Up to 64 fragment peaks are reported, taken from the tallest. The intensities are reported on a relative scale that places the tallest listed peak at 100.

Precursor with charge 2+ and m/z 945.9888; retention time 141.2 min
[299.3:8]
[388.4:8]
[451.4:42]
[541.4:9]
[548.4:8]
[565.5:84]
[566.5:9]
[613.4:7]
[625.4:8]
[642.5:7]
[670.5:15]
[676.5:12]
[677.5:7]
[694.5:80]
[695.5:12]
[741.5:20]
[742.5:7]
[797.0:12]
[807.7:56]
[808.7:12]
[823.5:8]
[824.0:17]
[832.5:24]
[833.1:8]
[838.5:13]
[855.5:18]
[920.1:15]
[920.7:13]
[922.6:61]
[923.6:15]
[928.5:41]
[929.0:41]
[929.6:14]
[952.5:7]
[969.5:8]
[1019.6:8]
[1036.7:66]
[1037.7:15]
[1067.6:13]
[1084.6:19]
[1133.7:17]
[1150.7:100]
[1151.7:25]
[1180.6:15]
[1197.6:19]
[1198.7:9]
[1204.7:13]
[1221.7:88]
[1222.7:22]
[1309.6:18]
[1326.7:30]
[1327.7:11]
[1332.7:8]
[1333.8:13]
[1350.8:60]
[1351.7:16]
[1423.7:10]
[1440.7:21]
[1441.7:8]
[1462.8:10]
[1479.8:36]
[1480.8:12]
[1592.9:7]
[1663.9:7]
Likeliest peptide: VQALEEANNDLENK[TMTpro]
How sure: 99%
Molecular formula: C73[13C]7H132N20[15N]2O30
Precursor error: -1.3 ppm
Intensity explained: 87%
Cleavages seen: 12 of 13
Protein: Keratin, type I cytoskeletal 9 (KRT9, P35527)
Location: 171-184
Protein's organism: Homo sapiens
Measured neutral mass: 1889.963 Da
Peak labels: b3 = 299.3 | y1 = 451.4 | b5 = 541.4 | y2-NH3 = 548.4 | y2 = 565.5 | y2 isotope = 566.5 | a6 = 642.5 | b6 = 670.5 | y3-H2O = 676.5 | y3 = 694.5 | y3 isotope = 695.5 | b7 = 741.5 | b7 isotope = 742.5 | y11++ = 797.0 | y4 = 807.7 | y4 isotope = 808.7 | y12-H2O++ = 823.5 | y12++ = 832.5 | b8-NH3 = 838.5 | b8 = 855.5 | y5 = 922.6 | y5 isotope = 923.6 | b9-NH3 = 952.5 | b9 = 969.5 | y6-NH3 = 1019.6 | y6 = 1036.7 | y6 isotope = 1037.7 | b10-NH3 = 1067.6 | b10 = 1084.6 | y7-NH3 = 1133.7 | y7 = 1150.7 | y7 isotope = 1151.7 | b11-NH3 = 1180.6 | b11 = 1197.6 | b11 isotope = 1198.7 | y8-NH3 = 1204.7 | y8 = 1221.7 | y8 isotope = 1222.7 | b12-NH3 = 1309.6 | b12 = 1326.7 | b12 isotope = 1327.7 | y9-H2O = 1332.7 | y9-NH3 = 1333.8 | y9 = 1350.8 | y9 isotope = 1351.7 | b13-NH3 = 1423.7 | b13 = 1440.7 | b13 isotope = 1441.7 | y10-NH3 = 1462.8 | y10 = 1479.8 | y10 isotope = 1480.8 | y11 = 1592.9 | y12 = 1663.9

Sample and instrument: Sample source (organism): Homo sapiens. Sample conditions: strain: Ramos; material: cells; extract: streptavidin enrichment of probe-labelled proteins (protein-directed ABPP); method: TMT multiplex, MS3, Orbitrap; multiplexed conditions: DMSO or competitors FWG-1A, FWG-1B, FWG-2A, FWG-2B (50 µM, 3 h) followed by alkyne probes FWG-3A, FWG-3B, FWG-4A, FWG-4B (10 µM, 1 h); fraction: 02. Proteolysis was carried out with trypsin. Precursors were fragmented using CID. Expect fragment mass errors of up to 0.5 m/z.